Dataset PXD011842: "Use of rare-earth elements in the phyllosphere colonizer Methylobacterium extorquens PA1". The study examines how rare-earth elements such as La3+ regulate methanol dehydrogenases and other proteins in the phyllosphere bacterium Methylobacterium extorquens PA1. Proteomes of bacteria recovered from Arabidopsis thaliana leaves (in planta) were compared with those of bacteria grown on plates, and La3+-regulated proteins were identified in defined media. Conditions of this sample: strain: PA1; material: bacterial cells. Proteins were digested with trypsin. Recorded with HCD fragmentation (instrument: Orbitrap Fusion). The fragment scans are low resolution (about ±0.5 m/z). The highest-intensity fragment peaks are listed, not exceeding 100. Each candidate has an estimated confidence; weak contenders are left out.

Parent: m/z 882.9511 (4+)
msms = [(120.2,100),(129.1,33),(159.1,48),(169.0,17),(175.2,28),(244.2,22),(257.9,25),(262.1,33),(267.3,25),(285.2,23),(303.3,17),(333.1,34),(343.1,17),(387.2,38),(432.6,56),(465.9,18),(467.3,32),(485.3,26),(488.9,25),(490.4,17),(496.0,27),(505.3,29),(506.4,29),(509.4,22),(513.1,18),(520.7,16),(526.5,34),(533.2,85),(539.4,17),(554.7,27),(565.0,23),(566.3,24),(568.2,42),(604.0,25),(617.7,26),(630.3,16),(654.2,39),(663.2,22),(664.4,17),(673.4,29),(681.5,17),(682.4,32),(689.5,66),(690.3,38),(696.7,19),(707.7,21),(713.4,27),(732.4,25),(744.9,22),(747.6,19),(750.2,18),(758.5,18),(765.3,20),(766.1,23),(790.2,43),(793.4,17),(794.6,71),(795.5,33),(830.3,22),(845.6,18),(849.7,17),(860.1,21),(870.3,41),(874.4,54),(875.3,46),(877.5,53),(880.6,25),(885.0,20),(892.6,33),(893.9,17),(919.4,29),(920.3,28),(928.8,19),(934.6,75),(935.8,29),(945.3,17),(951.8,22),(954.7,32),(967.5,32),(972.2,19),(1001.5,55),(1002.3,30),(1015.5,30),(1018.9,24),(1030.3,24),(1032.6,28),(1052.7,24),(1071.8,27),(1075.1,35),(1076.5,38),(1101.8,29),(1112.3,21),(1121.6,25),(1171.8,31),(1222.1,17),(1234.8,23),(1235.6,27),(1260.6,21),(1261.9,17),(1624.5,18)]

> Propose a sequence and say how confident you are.
1. SGLKVPVLSLGTATFGGTDAFFQNWGSTGVAEASR [near certain, 99%]

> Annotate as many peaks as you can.
Imm-F at 120.2 | y5 at 533.2 | y10 at 934.6 | b8 at 794.6 | y7 at 689.5 | y9 at 877.5 | Imm-W at 159.1 | y8 at 790.2 | y7 M+1 at 690.3 | b22-H2O++ at 1075.1 | b11++ at 526.5 | y3 at 333.1 | y2 at 262.1 | b19-H2O++ at 892.6 | b8 M+1 at 795.5 | y10 M+1 at 935.8 | y1 at 175.2 | b5 at 485.3 | y5++ at 267.3 | y12 at 1234.8 | y2-H2O at 244.2 | b14++ at 663.2 | b16++ at 765.3 | b17++ at 793.4 | b7 at 681.5